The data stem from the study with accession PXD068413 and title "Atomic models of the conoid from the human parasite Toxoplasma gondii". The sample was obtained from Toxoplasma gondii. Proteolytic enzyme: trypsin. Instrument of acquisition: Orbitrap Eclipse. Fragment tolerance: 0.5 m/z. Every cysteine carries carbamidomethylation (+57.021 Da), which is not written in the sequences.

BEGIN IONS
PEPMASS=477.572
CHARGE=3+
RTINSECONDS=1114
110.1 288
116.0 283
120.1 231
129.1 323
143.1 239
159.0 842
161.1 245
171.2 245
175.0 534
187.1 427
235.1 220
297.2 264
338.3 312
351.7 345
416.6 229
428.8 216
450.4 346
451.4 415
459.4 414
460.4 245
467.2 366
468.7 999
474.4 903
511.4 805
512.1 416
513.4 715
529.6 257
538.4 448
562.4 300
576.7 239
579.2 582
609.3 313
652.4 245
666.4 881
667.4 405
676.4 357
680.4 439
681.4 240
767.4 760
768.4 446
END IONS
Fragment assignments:
imm(H): 110.1
a2: 161.1
b2-H2O: 171.2
y1: 175.0
y2: 338.3
y3: 467.2
y4: 538.4
y5: 609.3
b7: 652.4
y6: 680.4
y6 13C: 681.4
Peptide: STSPHAAVAAAEYR, 99%
PTMs: none | Monoisotopic mass: 1429.6950 Da | Matched intensity: 22% | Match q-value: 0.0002 | From protein: Uncharacterized protein (TGME49_213388, S8F8Y2) | Protein positions: 474-487 | Measured neutral mass: 1429.694 Da